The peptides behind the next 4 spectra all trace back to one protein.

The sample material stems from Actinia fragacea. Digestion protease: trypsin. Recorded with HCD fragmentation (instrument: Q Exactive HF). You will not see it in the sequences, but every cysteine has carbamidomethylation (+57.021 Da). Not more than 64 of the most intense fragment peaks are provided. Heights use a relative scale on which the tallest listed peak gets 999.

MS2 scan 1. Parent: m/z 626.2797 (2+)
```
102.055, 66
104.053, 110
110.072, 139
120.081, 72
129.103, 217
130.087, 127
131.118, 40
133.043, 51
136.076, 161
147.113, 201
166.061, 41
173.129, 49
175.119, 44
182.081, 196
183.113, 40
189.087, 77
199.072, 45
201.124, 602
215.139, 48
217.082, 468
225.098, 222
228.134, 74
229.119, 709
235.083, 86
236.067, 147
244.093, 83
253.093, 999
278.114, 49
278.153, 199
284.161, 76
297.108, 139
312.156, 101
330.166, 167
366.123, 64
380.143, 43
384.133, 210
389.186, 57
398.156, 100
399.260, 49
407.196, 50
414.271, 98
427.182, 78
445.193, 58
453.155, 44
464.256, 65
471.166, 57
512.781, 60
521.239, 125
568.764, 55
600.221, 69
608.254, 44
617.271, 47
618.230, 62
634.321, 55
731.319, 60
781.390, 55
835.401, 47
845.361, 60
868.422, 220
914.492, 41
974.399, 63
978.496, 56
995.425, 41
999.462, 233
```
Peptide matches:
  DHMSFINEMK (confidence 0.99)
Assignments: imm. E 102.055; imm. M 104.053; imm. H 110.072; imm. F 120.081; y1-H2O 129.103; y1-NH3 130.087; y1 147.113; a2 225.098; int IN 228.134; b2-H2O 235.083; int NE 244.093; b2 253.093; y2 278.153; b3-H2O 366.123; b3 384.133; y3-H2O 389.186; y3 407.196; b4-H2O 453.155; b4 471.166; y4 521.239; y9++ 568.764; b5-H2O 600.221; precursor-H2O++ 617.271; b5 618.230; y5 634.321; b6 731.319; y6 781.390; b7 845.361; y7 868.422; b8 974.399; y8 999.462

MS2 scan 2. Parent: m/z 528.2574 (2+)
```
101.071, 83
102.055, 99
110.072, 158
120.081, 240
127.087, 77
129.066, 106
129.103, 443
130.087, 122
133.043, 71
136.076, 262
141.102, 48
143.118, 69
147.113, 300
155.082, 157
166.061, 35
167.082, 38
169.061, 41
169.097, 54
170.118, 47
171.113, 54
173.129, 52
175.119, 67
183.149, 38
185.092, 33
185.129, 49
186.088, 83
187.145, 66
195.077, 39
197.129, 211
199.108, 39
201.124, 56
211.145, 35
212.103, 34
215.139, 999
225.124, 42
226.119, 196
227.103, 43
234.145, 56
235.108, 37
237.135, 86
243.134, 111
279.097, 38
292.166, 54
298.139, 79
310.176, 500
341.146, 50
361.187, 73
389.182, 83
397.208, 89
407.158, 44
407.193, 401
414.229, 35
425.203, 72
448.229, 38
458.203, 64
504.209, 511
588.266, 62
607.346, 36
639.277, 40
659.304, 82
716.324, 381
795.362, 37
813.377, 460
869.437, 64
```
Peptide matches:
  EIPGAYDYK (confidence 0.99)
Assignments: int GA-CO 101.071; a1 102.055; int PG-CO 127.087; int GA 129.066; y1-H2O 129.103; y1-NH3 130.087; imm. Y 136.076; y1 147.113; int PG 155.082; int IP-CO 183.149; int IP 211.145; a2 215.139; b2-H2O 225.124; int PGA 226.119; int AY 235.108; b2 243.134; int YD 279.097; y2-H2O 292.166; y2 310.176; int PGAY 389.182; b4 397.208; int GAYD 407.158; y7++ 407.193; y3 425.203; int PGAYD 504.209; y4 588.266; y5 659.304; y6 716.324; y7-H2O 795.362; y7 813.377

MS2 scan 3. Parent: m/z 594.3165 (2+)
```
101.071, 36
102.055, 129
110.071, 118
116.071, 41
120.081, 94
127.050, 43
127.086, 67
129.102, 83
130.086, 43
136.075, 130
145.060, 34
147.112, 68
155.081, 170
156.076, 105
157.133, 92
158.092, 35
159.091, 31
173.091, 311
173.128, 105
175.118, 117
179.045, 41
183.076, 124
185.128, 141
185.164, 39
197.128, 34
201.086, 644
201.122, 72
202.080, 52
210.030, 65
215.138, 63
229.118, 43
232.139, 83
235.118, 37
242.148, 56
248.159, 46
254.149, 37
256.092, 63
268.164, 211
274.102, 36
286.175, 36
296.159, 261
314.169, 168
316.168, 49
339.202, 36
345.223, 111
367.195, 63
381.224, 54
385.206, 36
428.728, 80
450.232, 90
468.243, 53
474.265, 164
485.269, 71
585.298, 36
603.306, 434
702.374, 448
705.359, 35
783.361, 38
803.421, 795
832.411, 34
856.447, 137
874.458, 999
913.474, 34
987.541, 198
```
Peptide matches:
  EAIATVEELGR (confidence 0.99)
Assignments: a1 102.055; int AI-CO 157.133; y1-NH3 158.092; a2 173.091; int TV-CO 173.128; y1 175.118; b2-H2O 183.076; int AI 185.128; b2 201.086; int TV 201.122; int VE 229.118; y2 232.139; a3 286.175; b3-H2O 296.159; b3 314.169; y3 345.223; b4-H2O 367.195; b4 385.206; y8-H2O++ 428.728; b5-H2O 468.243; y4 474.265; y9-H2O++ 485.269; y5-H2O 585.298; y5 603.306; y6 702.374; y7 803.421; y8-H2O 856.447; y8 874.458; y9 987.541

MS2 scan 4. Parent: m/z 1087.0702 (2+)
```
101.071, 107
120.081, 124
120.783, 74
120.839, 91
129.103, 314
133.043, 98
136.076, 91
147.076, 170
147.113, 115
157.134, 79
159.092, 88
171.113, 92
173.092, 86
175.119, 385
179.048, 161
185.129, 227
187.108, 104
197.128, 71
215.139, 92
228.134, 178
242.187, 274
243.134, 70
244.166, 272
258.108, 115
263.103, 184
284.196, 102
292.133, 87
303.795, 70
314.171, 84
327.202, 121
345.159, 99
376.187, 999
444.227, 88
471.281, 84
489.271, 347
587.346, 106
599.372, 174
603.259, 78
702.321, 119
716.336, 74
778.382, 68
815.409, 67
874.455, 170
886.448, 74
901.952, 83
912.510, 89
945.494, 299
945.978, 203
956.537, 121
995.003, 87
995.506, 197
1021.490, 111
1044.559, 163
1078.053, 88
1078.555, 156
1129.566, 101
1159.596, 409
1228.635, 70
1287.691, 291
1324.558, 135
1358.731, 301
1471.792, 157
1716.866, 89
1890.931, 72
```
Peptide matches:
  ALVSSDELAKDVASAEALIDR (confidence 0.99)
Assignments: a2 157.134; y1 175.119; b2 185.129; b3 284.196; int ELA 314.171; y5 587.346; b7 702.321; b8 815.409; y8 874.455; b9 886.448; y17++ 901.952; y9 945.494; y19++ 995.003; y19++ iso1 995.506; y10 1044.559; precursor-H2O++ 1078.053; precursor-NH3++ 1078.555; b11 1129.566; y11 1159.596; b12 1228.635; y12 1287.691; y13 1358.731; y14 1471.792

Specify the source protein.
Spectrin alpha chain, non-erythrocytic 1-like (LOC116308157, A0A6P8J9G7, Actinia tenebrosa).